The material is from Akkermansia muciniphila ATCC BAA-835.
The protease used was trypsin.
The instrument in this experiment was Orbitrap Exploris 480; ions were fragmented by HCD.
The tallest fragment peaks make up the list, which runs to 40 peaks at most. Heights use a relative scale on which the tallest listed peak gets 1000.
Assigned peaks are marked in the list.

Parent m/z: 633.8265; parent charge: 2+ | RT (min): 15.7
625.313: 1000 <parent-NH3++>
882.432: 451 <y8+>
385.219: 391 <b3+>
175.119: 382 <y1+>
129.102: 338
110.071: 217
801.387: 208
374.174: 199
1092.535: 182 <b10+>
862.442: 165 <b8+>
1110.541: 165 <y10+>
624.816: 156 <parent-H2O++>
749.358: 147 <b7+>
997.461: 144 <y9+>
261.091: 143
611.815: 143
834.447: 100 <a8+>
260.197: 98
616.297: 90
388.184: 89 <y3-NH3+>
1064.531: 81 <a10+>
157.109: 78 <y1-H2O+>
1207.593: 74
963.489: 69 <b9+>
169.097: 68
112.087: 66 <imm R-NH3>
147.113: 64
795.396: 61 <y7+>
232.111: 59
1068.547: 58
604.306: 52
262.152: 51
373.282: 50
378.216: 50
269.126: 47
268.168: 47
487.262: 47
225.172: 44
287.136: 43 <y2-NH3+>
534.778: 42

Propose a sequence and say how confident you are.
#1 RIDSYGGITER (confidence 99%)

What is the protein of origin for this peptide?
Nitrilase/cyanide hydratase and apolipoprotein N-acyltransferase (Amuc_2118, B2UPP9), residues 272 to 282.

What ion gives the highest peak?
m/z 625.313 is due to parent-NH3++, that is, the whole peptide after loss of ammonia.